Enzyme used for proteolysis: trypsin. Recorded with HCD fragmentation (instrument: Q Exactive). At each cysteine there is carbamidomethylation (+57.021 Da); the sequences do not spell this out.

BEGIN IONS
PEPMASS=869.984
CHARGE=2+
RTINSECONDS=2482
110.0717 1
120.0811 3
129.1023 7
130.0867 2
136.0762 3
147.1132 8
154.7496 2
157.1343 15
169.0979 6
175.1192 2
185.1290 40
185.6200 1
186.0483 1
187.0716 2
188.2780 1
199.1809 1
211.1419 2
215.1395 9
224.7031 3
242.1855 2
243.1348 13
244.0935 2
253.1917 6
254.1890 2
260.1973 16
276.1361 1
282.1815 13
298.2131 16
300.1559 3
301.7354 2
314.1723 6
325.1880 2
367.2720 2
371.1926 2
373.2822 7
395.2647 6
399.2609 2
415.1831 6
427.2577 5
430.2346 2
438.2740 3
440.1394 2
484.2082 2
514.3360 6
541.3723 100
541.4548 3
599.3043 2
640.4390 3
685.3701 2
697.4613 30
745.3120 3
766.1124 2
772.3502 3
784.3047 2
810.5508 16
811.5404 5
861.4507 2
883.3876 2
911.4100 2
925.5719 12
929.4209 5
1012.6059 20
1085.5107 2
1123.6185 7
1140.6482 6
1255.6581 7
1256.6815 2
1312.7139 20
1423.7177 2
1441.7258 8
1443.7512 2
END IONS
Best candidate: LALEGDQSDIGVPAILK - high, 99%
Mods: none; Calculated monoisotopic mass: 1737.9513 Da; Matched intensity: 78%
Ion assignments: {"y1-H2O": 129.1023, "y1-NH3": 130.0867, "y1": 147.1132, "a2": 157.1343, "int PA": 169.0979, "b2": 185.1290, "int EG": 187.0716, "int LE-CO": 215.1395, "y2-H2O": 242.1855, "int LE": 243.1348, "int DQ": 244.0935, "y2": 260.1973, "int PAI": 282.1815, "b3": 298.2131, "int LEG": 300.1559, "int ALE": 314.1723, "int GVPA": 325.1880, "int ALEG": 371.1926, "y3": 373.2822, "int PAIL": 395.2647, "a4": 399.2609, "int LEGD": 415.1831, "b4": 427.2577, "y5": 541.3723, "b6": 599.3043, "y6": 640.4390, "y7": 697.4613, "y8": 810.5508, "b9-H2O": 911.4100, "y9": 925.5719, "b9": 929.4209, "y10": 1012.6059, "y13": 1312.7139}